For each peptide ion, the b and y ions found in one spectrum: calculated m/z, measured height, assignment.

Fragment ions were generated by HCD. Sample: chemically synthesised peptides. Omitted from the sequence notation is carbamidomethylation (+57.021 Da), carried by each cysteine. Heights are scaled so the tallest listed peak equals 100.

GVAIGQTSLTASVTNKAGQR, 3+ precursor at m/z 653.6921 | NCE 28
- 157.097 (12) b2,
- 175.119 (1) y1,
- 228.134 (31) b3,
- 341.218 (4) b4,
- 360.199 (2) y3,
- 431.236 (2) y4,
- 516.283 (2) y10++,
- 566.807 (5) y11++,
- 623.349 (4) y12++,
- 666.865 (11) y13++,
- 673.374 (2) y6,
- 717.389 (23) y14++,
- 774.422 (5) y7,
- 781.418 (11) y15++,
- 809.929 (100) y16++,
- 866.471 (22) y17++,
- 873.490 (2) y8,
- 892.979 (2) b19++,
- 901.990 (20) y18++,
- 960.522 (5) y9,
- 1031.559 (4) y10,
- 1132.607 (6) y11,
- 1332.723 (1) y13

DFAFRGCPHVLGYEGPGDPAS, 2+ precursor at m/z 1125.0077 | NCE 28
- 274.140 (19) y3,
- 389.167 (1) y4,
- 543.241 (14) y6,
- 594.274 (3) b10++,
- 600.262 (21) y7,
- 637.309 (3) b5,
- 650.816 (4) b11++,
- 679.327 (5) b12++,
- 694.331 (1) b6,
- 729.305 (4) y8,
- 760.859 (3) b13++,
- 825.380 (11) b14++,
- 853.891 (8) b15++,
- 854.361 (15) b7,
- 892.368 (1) y9,
- 930.928 (9) b17++,
- 949.390 (4) y10,
- 958.441 (1) y18++,
- 988.441 (100) b18++,
- 993.960 (1) y19++,
- 1036.968 (3) b19++,
- 1062.474 (6) y11,
- 1067.494 (5) y20++,
- 1072.486 (13) b20++,
- 1088.473 (7) b9,
- 1161.542 (2) y12,
- 1187.542 (14) b10,
- 1300.625 (12) b11,
- 1357.647 (2) b12,
- 1395.654 (2) y14,
- 1520.710 (2) b13,
- 1649.753 (1) b14

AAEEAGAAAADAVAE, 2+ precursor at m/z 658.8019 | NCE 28
- 143.081 (8) b2,
- 148.060 (53) y1,
- 219.098 (100) y2,
- 272.124 (7) b3,
- 318.166 (7) y3,
- 389.203 (2) y4,
- 401.167 (11) b4,
- 472.204 (11) b5,
- 504.230 (1) y5,
- 529.225 (8) b6,
- 575.267 (3) y6,
- 600.262 (21) b7,
- 646.304 (2) y7,
- 671.299 (23) b8,
- 717.341 (3) y8,
- 742.337 (17) b9,
- 813.374 (8) b10,
- 928.401 (24) b11,
- 999.438 (33) b12,
- 1098.506 (6) b13

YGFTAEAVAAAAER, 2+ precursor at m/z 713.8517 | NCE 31
- 175.119 (18) y1,
- 221.092 (35) b2,
- 304.162 (5) y2,
- 368.160 (23) b3,
- 375.199 (9) y3,
- 446.236 (22) y4,
- 469.208 (15) b4,
- 517.273 (39) y5,
- 540.245 (9) b5,
- 588.310 (100) y6,
- 669.288 (4) b6,
- 687.378 (77) y7,
- 740.325 (6) b7,
- 758.416 (95) y8,
- 839.393 (2) b8,
- 887.458 (97) y9,
- 910.430 (1) b9,
- 958.495 (79) y10,
- 1059.543 (55) y11,
- 1206.611 (4) y12,
- 1263.633 (9) y13

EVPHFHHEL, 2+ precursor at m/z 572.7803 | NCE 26
- 229.118 (5) b2,
- 398.203 (6) y3,
- 410.198 (4) y6++,
- 442.712 (2) b7++,
- 458.725 (100) y7++,
- 507.233 (9) b8++,
- 508.259 (4) y8++,
- 535.262 (4) y4,
- 682.331 (6) y5,
- 747.357 (3) b6,
- 819.390 (4) y6,
- 884.416 (2) b7,
- 916.442 (22) y7

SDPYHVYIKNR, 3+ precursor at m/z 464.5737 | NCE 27
- 175.119 (1) y1,
- 203.066 (24) b2,
- 289.162 (2) y2,
- 347.206 (2) y5++,
- 396.740 (4) y6++,
- 417.257 (7) y3,
- 465.269 (40) y7++,
- 530.341 (6) y4,
- 546.801 (22) y8++,
- 595.327 (100) y9++,
- 652.841 (5) y10++,
- 693.404 (13) y5,
- 792.473 (9) y6,
- 929.532 (4) y7

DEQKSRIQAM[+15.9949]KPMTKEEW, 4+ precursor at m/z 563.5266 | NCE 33
- 205.097 (100) y1,
- 245.077 (68) b2,
- 334.140 (6) y2,
- 372.685 (16) b6++,
- 373.135 (13) b3,
- 429.227 (3) b7++,
- 460.713 (84) y7++,
- 476.914 (10) b12+++,
- 493.257 (13) b8++,
- 503.248 (6) y12+++,
- 524.760 (3) y8++,
- 528.775 (19) b9++,
- 554.276 (6) b14+++,
- 555.281 (23) y13+++,
- 584.292 (39) y14+++,
- 591.277 (13) y4,
- 596.975 (10) b15+++,
- 602.293 (19) b10++,
- 626.990 (39) y15+++,
- 633.797 (3) y10++,
- 639.989 (16) b16+++,
- 666.340 (19) b11++,
- 669.677 (23) y16+++,
- 683.003 (32) b17+++,
- 692.325 (29) y5,
- 823.365 (13) y6,
- 920.418 (29) y7

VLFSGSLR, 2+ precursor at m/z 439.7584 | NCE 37
- 175.119 (24) y1,
- 213.160 (21) b2,
- 288.203 (4) y2,
- 375.235 (2) y3,
- 432.257 (19) y4,
- 519.289 (59) y5,
- 666.357 (100) y6,
- 779.441 (16) y7

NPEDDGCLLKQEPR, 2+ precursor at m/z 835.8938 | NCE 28
- 175.119 (4) y1,
- 212.103 (14) b2,
- 272.172 (76) y2,
- 341.146 (12) b3,
- 401.214 (19) y3,
- 456.173 (13) b4,
- 522.287 (2) y8++,
- 529.273 (31) y4,
- 550.798 (18) y9++,
- 571.199 (18) b5,
- 608.311 (20) y10++,
- 628.221 (6) b6,
- 657.368 (35) y5,
- 665.825 (21) y11++,
- 730.346 (30) y12++,
- 778.872 (100) y13++,
- 788.252 (5) b7,
- 883.536 (11) y7,
- 901.336 (10) b8,
- 1014.420 (12) b9,
- 1043.567 (8) y8,
- 1100.588 (40) y9,
- 1142.515 (3) b10,
- 1215.615 (24) y10,
- 1270.573 (7) b11,
- 1330.642 (35) y11,
- 1399.616 (32) b12,
- 1459.685 (13) y12,
- 1496.669 (3) b13

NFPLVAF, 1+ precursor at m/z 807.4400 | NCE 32
- 166.086 (16) y1,
- 237.123 (10) y2,
- 262.119 (51) b2,
- 336.192 (14) y3,
- 359.171 (100) b3,
- 472.255 (31) b4,
- 546.329 (68) y5,
- 571.324 (20) b5